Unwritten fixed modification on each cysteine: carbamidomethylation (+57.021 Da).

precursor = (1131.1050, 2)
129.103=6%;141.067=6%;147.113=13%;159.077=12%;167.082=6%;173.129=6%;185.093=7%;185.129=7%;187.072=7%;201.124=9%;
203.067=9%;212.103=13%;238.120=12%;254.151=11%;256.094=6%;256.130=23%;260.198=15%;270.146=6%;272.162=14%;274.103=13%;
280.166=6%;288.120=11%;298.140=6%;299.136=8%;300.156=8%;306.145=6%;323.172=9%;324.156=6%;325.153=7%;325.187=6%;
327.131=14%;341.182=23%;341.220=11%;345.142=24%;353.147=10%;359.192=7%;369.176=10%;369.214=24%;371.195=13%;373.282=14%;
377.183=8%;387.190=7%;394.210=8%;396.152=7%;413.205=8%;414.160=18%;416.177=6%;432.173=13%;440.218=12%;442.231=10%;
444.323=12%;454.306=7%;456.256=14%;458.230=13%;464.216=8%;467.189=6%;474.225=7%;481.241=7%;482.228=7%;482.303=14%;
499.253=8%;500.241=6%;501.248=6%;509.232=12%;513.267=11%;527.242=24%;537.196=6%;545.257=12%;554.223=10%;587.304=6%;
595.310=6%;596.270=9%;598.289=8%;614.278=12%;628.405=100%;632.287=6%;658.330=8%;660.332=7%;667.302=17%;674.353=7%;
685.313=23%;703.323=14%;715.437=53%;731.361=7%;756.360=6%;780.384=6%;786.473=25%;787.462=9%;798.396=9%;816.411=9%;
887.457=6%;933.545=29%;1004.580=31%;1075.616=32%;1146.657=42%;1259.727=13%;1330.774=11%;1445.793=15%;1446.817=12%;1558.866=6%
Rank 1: GTADSLSAIDAIAAAFASPSALLK, 0.99
Modified residues: none; Formula: C100H165N25O34; Monoisotopic mass: 2260.1951 Da; Precursor error: +0.2 ppm; Intensity explained: 67%; Backbone bonds with an ion: 20 of 23; Protein's organism: Neurospora crassa
Fragment assignments:
628.405,y6
715.437,y7
1146.657,y12
1075.616,y11
1004.580,y10
933.545,y9
786.473,y8
527.242,b6-H2O
345.142,b4
369.214,internal-PSAL
256.130,internal-ASP
685.313,b8-H2O
414.160,b5-H2O
1445.793,y15
260.198,y2
703.323,b8
373.282,y3
327.131,b4-H2O
272.162,internal-LSA
1259.727,y13
212.103,b3-H2O
432.173,b5
371.195,internal-AIDA
274.103,internal-ADS
147.113,y1
159.077,b2
238.120,internal-ASP-H2O
545.257,b6
614.278,b7-H2O
444.323,y4
288.120,internal-TAD
254.151,internal-LSA-H2O
1330.774,y14
201.124,internal-SL
798.396,b9-H2O
203.067,internal-DS
816.411,b9
377.183,internal-AFAS
300.156,internal-AID
185.093,internal-SP
387.190,internal-ADSL
359.192,internal-SLSA
185.129,internal-AI
187.072,internal-AD
1558.866,y16
256.094,internal-ADS-H2O
129.103,y1-H2O
632.287,b7
306.145,internal-FAS
167.082,internal-SP-H2O
141.067,b2-H2O
173.129,internal-SL-CO

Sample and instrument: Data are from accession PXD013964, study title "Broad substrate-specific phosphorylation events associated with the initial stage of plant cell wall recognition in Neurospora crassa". The sample derives from Neurospora crassa. Sample details: strain: FGSC 2489; genotype: wild type; medium: Vogel's salts, pre-grown on 2% sucrose; treatment: cellobiose; dose: 0.5%; time: 2 minute. The proteins had been digested by trypsin. MS instrument: Q Exactive.